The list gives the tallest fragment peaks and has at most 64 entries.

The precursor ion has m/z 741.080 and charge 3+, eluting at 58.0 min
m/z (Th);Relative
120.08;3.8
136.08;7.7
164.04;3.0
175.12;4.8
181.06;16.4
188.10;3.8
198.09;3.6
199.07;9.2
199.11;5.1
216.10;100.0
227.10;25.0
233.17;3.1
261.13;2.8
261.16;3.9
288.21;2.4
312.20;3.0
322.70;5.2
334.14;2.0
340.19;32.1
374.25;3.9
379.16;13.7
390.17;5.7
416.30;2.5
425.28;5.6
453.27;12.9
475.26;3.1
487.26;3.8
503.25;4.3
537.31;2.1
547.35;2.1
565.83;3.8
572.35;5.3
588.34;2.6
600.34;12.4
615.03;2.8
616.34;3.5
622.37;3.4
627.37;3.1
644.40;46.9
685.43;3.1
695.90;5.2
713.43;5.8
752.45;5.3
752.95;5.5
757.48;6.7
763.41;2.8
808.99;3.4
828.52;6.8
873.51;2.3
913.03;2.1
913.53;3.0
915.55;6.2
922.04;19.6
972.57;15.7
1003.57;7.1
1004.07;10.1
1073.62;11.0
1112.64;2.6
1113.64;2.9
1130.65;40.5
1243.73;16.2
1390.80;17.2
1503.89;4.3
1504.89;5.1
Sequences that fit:
* SQYPEIIFLGTGSAIPMKIR	near certain
PTMs: none
Formula: C102H165N25O28S
Monoisotopic mass: 2220.1977 Da
Share of listed intensity explained: 90%
Source protein: Zinc phosphodiesterase ELAC protein 2 (ELAC2, Q9BQ52)
Taxon: Homo sapiens
Precursor neutral mass: 2220.218 Da
Fragment matches: 120.08 -> Imm-F | 136.08 -> Imm-Y | 175.12 -> y1 | 188.10 -> a2 | 198.09 -> b2-H2O | 199.07 -> b2-NH3 | 199.11 -> int PE-CO | 216.10 -> b2 | 227.10 -> int PE | 233.17 -> int IF-CO | 261.13 -> int YP | 261.16 -> int IF | 288.21 -> y2 | 322.70 -> y5++ | 340.19 -> int PEI | 374.25 -> int IIF | 379.16 -> b3 | 390.17 -> int YPE | 416.30 -> y3 | 453.27 -> int PEII | 537.31 -> y10++ | 547.35 -> y4 | 565.83 -> y11++ | 600.34 -> int PEIIF | 615.03 -> y17+++ | 622.37 -> y12++ | 627.37 -> y5-NH3 | 644.40 -> y5 | 695.90 -> y13++ | 713.43 -> int PEIIFL | 752.45 -> y14++ | 752.95 -> y14++ isotope | 757.48 -> y6 | 808.99 -> y15++ | 828.52 -> y7 | 873.51 -> y16++ | 913.03 -> y17-H2O++ | 913.53 -> y17-NH3++ | 915.55 -> y8 | 922.04 -> y17++ | 972.57 -> y9 | 1003.57 -> y18++ | 1004.07 -> y18++ isotope | 1073.62 -> y10 | 1112.64 -> y11-H2O | 1113.64 -> y11-H2O isotope | 1130.65 -> y11 | 1243.73 -> y12 | 1390.80 -> y13 | 1503.89 -> y14 | 1504.89 -> y14 isotope

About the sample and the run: The sample comes from Homo sapiens. Proteolytic enzyme: trypsin. Fragmentation = HCD.